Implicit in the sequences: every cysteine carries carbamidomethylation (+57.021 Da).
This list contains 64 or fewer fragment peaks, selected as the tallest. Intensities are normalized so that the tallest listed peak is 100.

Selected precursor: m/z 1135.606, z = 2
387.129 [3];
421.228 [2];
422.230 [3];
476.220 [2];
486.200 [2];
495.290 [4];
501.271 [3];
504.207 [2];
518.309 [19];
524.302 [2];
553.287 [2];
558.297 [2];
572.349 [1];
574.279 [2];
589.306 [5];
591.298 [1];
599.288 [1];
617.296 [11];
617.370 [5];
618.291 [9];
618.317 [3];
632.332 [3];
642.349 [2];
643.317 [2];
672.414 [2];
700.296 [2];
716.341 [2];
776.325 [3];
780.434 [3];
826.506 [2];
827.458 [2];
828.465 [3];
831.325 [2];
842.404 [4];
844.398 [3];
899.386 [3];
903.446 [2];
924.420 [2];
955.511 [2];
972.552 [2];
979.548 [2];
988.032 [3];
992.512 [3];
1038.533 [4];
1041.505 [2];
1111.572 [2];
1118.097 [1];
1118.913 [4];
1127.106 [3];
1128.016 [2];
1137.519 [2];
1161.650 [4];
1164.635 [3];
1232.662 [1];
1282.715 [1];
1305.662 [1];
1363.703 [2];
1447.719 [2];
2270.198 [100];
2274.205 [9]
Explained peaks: 518.309 -> y4, 617.370 -> y5 +V, 780.434 -> y6 +Y, 1161.650 -> y10, 1232.662 -> y11 +A, 827.458 -> y15^2, 504.207 -> b5, 617.296 -> b6 +L, 842.404 -> b8 +PQ, 1038.533 -> b10 +PV, 1305.662 -> b13 +APV, 486.200 -> b5-H2O, 599.288 -> b6-H2O, 1127.106 -> precursor-NH3^2, 2270.198 -> precursor
Putative peptide: AM(+15.99)GVELPQPVAPVANYVPFVR, 0.90
Mods: oxidation on M2
Formula: C105H164N26O28S
Intensity explained: 58%
Bond coverage: 9 of 20
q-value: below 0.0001
Protein match: Endoribonuclease L-PSP (CCNA_02241, A0A0H3CA66)
Position in protein: 12-32
Organism: Caulobacter vibrioides
Precursor neutral mass: 2269.197 Da
Residues the ladder does not order: A1-E5, P7-Q8, P9-V10, P12-V13, A14-N15, P18-R21

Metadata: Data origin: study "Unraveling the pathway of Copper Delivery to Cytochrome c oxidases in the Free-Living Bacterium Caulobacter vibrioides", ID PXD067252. Sample species: Caulobacter vibrioides NA1000. Proteins were proteolysed with trypsin. Measured on timsTOF Pro.